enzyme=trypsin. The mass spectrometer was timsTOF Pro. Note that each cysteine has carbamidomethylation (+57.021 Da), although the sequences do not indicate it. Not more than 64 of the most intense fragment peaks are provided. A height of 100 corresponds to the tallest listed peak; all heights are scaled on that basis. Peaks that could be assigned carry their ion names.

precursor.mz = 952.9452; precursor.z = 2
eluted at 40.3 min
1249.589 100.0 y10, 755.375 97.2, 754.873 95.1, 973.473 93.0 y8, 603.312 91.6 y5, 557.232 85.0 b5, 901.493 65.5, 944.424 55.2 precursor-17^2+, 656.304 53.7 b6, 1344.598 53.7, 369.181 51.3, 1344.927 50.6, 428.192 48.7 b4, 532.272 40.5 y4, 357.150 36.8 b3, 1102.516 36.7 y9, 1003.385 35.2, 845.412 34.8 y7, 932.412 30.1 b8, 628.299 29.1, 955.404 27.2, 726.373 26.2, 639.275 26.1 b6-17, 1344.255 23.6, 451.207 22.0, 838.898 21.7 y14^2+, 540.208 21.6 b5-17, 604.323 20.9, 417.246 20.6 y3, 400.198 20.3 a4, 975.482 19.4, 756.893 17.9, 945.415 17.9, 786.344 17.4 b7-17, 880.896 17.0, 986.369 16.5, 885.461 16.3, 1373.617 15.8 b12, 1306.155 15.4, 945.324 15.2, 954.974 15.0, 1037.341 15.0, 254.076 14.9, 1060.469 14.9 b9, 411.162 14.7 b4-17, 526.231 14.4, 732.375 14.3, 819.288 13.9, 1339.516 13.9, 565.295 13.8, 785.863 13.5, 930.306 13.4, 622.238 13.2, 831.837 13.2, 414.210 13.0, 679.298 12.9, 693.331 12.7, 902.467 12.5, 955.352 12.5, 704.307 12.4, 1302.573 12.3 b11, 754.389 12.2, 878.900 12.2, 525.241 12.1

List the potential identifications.
NNQAEVFEQNQADLER
Chance of being right: 0.99
Other contenders: none

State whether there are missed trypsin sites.
No missed cleavages.